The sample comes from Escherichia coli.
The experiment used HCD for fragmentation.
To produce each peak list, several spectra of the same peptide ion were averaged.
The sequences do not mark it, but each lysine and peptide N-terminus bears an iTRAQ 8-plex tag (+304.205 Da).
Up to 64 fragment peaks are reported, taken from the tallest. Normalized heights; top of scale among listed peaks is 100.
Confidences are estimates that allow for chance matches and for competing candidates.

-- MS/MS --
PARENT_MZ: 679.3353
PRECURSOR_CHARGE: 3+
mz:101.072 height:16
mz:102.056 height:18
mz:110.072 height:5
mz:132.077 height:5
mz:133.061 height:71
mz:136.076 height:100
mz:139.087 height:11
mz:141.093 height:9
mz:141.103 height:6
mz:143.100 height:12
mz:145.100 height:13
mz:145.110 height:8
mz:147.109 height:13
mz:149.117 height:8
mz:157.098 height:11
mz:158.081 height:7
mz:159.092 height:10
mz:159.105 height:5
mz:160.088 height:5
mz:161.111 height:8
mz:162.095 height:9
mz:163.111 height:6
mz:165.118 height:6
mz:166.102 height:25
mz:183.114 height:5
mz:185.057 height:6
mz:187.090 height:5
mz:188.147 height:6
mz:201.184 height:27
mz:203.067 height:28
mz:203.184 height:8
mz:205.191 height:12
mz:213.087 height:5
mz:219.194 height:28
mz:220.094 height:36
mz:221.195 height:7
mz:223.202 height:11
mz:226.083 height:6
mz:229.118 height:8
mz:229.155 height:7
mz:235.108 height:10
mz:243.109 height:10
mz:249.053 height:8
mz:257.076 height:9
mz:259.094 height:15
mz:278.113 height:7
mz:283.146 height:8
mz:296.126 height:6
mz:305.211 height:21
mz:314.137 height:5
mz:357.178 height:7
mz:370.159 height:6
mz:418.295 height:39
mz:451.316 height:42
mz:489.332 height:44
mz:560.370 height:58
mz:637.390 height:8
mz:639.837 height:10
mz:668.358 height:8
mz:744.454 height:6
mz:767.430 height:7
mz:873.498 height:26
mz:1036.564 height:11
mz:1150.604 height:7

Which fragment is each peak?
y(1)	133.06
y(2)	220.09
b(1)	418.30
b(2)	489.33
b(3)	560.37
b(5)	744.45
b(6)	873.50
b(7)	1036.56
b(8)	1150.60
y(2)-NH3	203.07
internal VE	229.12
internal FS	235.11
internal NQ	243.11
internal YN	278.11
internal PSE-H2O	296.13
internal PSE	314.14
internal QVE	357.18
imm Q	101.07
imm E	102.06
imm Y	136.08
intact tag	305.21

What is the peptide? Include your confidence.
LAAPSEYNQVEYFSN
Posterior probability: 0.99